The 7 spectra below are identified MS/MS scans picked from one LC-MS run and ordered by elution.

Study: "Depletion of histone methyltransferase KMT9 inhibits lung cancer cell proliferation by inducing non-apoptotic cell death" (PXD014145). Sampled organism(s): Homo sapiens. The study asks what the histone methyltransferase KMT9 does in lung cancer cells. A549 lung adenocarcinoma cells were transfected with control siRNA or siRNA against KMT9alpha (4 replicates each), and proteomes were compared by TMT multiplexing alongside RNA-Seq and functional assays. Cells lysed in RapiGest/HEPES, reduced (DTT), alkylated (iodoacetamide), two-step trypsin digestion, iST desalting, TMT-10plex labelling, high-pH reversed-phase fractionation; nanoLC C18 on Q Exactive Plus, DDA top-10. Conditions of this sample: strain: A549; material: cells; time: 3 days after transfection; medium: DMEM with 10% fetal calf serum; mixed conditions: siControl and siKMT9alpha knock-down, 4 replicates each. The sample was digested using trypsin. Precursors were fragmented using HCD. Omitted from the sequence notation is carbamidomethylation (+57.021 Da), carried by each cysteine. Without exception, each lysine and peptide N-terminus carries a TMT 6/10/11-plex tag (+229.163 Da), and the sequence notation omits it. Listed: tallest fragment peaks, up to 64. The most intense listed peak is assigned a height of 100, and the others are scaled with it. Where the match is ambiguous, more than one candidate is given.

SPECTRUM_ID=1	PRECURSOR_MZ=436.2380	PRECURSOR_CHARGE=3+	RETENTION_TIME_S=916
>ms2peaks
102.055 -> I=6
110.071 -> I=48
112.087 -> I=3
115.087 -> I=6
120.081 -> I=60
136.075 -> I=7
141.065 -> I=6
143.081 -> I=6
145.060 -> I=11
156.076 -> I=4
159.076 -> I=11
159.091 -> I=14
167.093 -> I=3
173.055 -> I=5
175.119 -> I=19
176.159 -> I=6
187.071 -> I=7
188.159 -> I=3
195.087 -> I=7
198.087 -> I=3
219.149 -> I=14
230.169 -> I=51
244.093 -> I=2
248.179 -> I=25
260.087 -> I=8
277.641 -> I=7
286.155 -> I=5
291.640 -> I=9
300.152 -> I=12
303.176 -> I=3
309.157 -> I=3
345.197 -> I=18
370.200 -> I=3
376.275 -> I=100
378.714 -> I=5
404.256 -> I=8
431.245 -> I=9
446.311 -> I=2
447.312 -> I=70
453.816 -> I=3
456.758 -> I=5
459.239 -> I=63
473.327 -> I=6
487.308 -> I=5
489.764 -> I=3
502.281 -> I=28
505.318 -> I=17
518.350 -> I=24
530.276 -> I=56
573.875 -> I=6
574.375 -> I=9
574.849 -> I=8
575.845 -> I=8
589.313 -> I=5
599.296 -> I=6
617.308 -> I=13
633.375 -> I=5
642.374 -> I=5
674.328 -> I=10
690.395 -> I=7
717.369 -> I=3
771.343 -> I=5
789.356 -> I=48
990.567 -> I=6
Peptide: DNASGDAAK - very high, 99%
Mods: only the fixed ones
Theoretical neutral mass: 1305.6930 Da
Mass error: -0.7 ppm
Matched intensity: 62%
Bonds covered: 8 of 8
Annotation:
115.087 → int(AA-CO)
141.065 → int(AS-H2O)
143.081 → int(AA)
145.060 → int(SG)
159.076 → int(AS)
173.055 → int(GD)
187.071 → int(DA)
230.169 → cleaved tag
244.093 → int(GDA)
260.087 → int(SGD)
345.197 → b1
376.275 → y1
431.245 → a2
447.312 → y2
459.239 → b2
502.281 → a3
518.350 → y3
530.276 → b3
589.313 → a4
599.296 → b4-H2O
617.308 → b4
633.375 → y4
674.328 → b5
690.395 → y5
771.343 → b6-H2O
789.356 → b6

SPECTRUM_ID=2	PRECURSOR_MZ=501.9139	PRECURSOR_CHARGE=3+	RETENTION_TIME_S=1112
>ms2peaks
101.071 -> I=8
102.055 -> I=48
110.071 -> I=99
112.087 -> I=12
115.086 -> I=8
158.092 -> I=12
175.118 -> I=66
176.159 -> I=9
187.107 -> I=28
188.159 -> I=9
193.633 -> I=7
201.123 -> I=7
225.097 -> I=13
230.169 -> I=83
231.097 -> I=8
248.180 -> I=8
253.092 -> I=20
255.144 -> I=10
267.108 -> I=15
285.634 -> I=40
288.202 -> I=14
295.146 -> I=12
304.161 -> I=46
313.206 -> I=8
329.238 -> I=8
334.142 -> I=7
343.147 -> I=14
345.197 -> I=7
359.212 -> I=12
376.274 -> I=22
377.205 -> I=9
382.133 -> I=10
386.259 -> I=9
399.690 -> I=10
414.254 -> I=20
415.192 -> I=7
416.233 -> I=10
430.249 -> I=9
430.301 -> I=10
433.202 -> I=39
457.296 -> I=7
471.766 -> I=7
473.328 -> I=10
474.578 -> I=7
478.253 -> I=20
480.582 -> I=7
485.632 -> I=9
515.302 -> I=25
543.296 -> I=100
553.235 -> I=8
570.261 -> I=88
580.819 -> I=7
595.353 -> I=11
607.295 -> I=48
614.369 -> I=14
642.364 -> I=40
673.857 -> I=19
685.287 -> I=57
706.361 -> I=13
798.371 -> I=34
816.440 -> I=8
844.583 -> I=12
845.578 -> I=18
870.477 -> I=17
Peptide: M(ox)TEVLDHEER - very high, 99%
Mods: oxidation on M1
Theoretical neutral mass: 1502.7238 Da
Mass error: -2.6 ppm
Matched intensity: 73%
Bonds covered: 9 of 9
Annotation:
102.055 → imm. E
110.071 → imm. H
112.087 → imm. R-NH3
158.092 → y1-NH3
175.118 → y1
225.097 → int(DH-CO)
230.169 → cleaved tag
231.097 → int(TE)
253.092 → int(DH)
267.108 → int(HE)
285.634 → y4²⁺
304.161 → y2
334.142 → y5-H2O²⁺
343.147 → y5²⁺
377.205 → b1
382.133 → int(DHE)
399.690 → y6²⁺
414.254 → b2-CH4SO
415.192 → y3-H2O
433.202 → y3
478.253 → b2
480.582 → parent-CH4SO³⁺
543.296 → b3-CH4SO
553.235 → y4-NH3
570.261 → y4
607.295 → b3
642.364 → b4-CH4SO
685.287 → y5
706.361 → b4
798.371 → y6
870.477 → b6-CH4SO

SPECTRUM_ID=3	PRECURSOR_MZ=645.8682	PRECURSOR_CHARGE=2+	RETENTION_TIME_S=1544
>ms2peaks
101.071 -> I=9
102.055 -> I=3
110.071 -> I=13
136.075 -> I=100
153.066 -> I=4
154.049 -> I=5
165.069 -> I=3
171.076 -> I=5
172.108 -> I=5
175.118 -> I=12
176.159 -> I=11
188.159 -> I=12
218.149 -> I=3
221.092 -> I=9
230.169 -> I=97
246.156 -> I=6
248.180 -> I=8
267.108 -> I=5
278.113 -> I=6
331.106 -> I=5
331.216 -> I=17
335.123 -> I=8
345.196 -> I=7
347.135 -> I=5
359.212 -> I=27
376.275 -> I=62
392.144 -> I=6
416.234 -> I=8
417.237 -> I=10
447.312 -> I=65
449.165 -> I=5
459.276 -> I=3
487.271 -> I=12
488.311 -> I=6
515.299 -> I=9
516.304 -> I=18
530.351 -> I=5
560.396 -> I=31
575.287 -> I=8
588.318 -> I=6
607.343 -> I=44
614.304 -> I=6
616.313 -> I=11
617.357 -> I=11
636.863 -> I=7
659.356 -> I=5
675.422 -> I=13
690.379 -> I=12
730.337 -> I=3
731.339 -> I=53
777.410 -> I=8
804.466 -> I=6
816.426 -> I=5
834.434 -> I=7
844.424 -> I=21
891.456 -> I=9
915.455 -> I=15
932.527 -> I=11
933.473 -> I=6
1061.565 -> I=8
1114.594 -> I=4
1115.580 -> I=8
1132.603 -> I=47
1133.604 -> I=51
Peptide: EQEDLAK - very high, 99%
Mods: only the fixed ones
Theoretical neutral mass: 1289.7233 Da
Mass error: -1.1 ppm
Matched intensity: 47%
Bonds covered: 6 of 6
Annotation:
101.071 → imm. Q
102.055 → imm. E
230.169 → cleaved tag
331.216 → a1
359.212 → b1
376.275 → y1
447.312 → y2
459.276 → a2
487.271 → b2
560.396 → y3
588.318 → a3
616.313 → b3
636.863 → parent-H2O²⁺
675.422 → y4
731.339 → b4
804.466 → y5
816.426 → a5
844.424 → b5
915.455 → b6
932.527 → y6

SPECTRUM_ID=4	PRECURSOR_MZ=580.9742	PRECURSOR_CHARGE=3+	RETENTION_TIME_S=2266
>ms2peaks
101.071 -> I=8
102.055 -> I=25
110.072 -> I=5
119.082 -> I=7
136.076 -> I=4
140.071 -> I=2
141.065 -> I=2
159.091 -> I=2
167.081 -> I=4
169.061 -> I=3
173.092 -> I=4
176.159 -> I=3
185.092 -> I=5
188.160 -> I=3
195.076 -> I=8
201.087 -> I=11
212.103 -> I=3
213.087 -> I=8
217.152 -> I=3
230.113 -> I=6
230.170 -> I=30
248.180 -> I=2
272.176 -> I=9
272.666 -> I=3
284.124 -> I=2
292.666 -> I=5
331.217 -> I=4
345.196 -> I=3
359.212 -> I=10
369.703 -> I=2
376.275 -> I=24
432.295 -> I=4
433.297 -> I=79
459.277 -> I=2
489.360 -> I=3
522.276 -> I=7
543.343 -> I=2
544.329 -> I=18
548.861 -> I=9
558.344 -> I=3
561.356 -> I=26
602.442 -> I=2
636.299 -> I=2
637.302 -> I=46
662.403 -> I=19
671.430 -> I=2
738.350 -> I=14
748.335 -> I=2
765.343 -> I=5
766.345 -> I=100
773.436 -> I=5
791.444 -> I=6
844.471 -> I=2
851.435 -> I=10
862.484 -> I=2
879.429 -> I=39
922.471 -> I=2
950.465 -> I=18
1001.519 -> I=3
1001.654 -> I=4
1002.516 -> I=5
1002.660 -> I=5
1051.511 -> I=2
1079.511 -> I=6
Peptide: EYDELAETQGK - very high, 99%
Mods: only the fixed ones
Theoretical neutral mass: 1739.8983 Da
Mass error: +1.4 ppm
Matched intensity: 81%
Bonds covered: 10 of 10
Annotation:
101.071 → imm. Q
102.055 → imm. E
136.076 → imm. Y
173.092 → int(AE-CO)
201.087 → int(AE)
212.103 → int(TQ-H2O)
217.152 → y2²⁺
230.113 → int(TQ)
230.170 → cleaved tag
272.666 → y3-NH3²⁺
331.217 → a1
359.212 → b1
376.275 → y1
433.297 → y2
522.276 → b2
543.343 → y3-H2O
544.329 → y3-NH3
561.356 → y3
637.302 → b3
662.403 → y4
738.350 → a4
748.335 → b4-H2O
766.345 → b4
773.436 → y5-H2O
791.444 → y5
844.471 → y6-H2O
851.435 → a5
862.484 → y6
879.429 → b5
922.471 → a6
950.465 → b6
1051.511 → a7
1079.511 → b7

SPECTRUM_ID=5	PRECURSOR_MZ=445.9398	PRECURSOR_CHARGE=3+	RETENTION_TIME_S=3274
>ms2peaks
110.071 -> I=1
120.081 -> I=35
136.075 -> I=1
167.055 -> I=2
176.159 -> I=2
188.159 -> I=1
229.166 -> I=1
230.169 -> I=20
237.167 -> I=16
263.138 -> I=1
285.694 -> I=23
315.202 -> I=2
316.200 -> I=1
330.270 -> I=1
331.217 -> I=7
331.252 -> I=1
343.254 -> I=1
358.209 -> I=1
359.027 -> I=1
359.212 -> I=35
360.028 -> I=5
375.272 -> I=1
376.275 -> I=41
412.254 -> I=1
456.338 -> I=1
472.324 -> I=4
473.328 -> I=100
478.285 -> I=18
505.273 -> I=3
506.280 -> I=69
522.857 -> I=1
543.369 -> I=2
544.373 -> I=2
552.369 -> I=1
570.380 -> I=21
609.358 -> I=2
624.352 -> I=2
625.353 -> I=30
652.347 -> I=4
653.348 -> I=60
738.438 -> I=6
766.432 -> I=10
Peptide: EFFLPPK - very high, 99%
Mods: only the fixed ones
Theoretical neutral mass: 1334.8004 Da
Mass error: -2.1 ppm
Matched intensity: 92%
Bonds covered: 6 of 6
Annotation:
120.081 → imm. F
230.169 → cleaved tag
237.167 → y2²⁺
285.694 → y3²⁺
331.217 → a1
358.209 → int(FLP)
359.212 → b1
376.275 → y1
473.328 → y2
478.285 → a2
506.280 → b2
552.369 → y3-H2O
570.380 → y3
625.353 → a3
653.348 → b3
738.438 → a4
766.432 → b4

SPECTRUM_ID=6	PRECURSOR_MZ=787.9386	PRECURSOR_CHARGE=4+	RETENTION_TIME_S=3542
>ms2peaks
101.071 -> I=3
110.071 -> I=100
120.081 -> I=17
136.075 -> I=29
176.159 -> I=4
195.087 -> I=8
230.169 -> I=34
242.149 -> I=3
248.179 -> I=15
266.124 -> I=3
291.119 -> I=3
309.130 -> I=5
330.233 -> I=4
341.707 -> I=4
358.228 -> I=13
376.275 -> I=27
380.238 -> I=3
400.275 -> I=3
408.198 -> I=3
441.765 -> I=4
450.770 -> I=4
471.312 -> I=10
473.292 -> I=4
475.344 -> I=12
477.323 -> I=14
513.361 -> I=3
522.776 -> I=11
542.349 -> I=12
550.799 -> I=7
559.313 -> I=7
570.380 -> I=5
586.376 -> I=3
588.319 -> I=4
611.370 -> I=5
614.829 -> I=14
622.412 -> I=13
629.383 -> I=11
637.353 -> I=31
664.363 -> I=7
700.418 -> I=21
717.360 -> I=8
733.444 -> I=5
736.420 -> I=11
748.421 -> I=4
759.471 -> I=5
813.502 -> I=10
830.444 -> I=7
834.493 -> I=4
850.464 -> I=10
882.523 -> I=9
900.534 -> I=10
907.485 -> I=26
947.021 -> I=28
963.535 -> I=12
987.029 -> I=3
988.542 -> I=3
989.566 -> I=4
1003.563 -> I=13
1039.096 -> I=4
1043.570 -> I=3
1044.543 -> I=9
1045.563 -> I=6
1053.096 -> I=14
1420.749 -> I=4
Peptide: QLASALSYLEDKDLVHGNVCTK - very high, 99%
Mods: only the fixed ones
Theoretical neutral mass: 3147.7207 Da
Mass error: +1.5 ppm
Matched intensity: 73%
Bonds covered: 19 of 21
Annotation:
101.071 → imm. Q
110.071 → imm. H
136.075 → imm. Y
195.087 → int(HG)
230.169 → cleaved tag
309.130 → int(HGN)
330.233 → a1
358.228 → b1
376.275 → y1
408.198 → int(VHGN)
471.312 → b2
473.292 → int(DK)
477.323 → y2
522.776 → y7²⁺
542.349 → b3
586.376 → int(KDL)
588.319 → int(DKD)
611.370 → b4-H2O
629.383 → b4
637.353 → y3
700.418 → b5
717.360 → int(EDKD)
736.420 → y4
813.502 → b6
850.464 → y5
882.523 → b7-H2O
900.534 → b7
907.485 → y6
947.021 → b13²⁺
987.029 → y13²⁺
1003.563 → b14²⁺
1043.570 → y14²⁺
1044.543 → y7
1053.096 → b15²⁺
1420.749 → b11

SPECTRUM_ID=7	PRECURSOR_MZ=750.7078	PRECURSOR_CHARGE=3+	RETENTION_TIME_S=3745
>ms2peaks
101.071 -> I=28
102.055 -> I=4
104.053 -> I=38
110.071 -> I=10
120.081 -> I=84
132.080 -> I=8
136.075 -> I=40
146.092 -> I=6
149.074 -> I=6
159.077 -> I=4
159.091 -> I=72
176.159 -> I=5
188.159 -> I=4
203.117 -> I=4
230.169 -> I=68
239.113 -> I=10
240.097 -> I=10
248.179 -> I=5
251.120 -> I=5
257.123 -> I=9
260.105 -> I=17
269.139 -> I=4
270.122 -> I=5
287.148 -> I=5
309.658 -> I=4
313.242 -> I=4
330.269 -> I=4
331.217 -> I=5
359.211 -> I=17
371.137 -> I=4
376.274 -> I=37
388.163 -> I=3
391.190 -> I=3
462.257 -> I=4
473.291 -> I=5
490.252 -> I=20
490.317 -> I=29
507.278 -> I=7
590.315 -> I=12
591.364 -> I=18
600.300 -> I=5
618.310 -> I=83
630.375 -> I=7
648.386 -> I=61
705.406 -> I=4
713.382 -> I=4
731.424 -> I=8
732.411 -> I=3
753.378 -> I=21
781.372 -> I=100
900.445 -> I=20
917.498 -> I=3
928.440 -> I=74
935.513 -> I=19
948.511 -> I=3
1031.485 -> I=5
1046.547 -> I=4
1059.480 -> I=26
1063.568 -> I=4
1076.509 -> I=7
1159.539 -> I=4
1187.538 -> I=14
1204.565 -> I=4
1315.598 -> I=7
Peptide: EMQYFMQQWTGTNK - very high, 99%
Mods: only the fixed ones
Theoretical neutral mass: 2249.1015 Da
Mass error: +0.0 ppm
Matched intensity: 88%
Bonds covered: 12 of 13
Annotation:
101.071 → imm. Q
102.055 → imm. E
104.053 → imm. M
120.081 → imm. F
136.075 → imm. Y
159.077 → int(TG)
159.091 → imm. W
230.169 → cleaved tag
257.123 → int(QQ)
260.105 → int(MQ)
331.217 → a1
359.211 → b1
376.274 → y1
388.163 → int(MQQ)
462.257 → a2
473.291 → y2-NH3
490.252 → b2
490.317 → y2
590.315 → a3
591.364 → y3
600.300 → b3-H2O
618.310 → b3
630.375 → y4-H2O
648.386 → y4
731.424 → y5-H2O
732.411 → y5-NH3
753.378 → a4
781.372 → b4
900.445 → a5
917.498 → y6-H2O
928.440 → b5
935.513 → y6
1031.485 → a6
1046.547 → y7-NH3
1059.480 → b6
1063.568 → y7
1159.539 → a7
1187.538 → b7
1315.598 → b8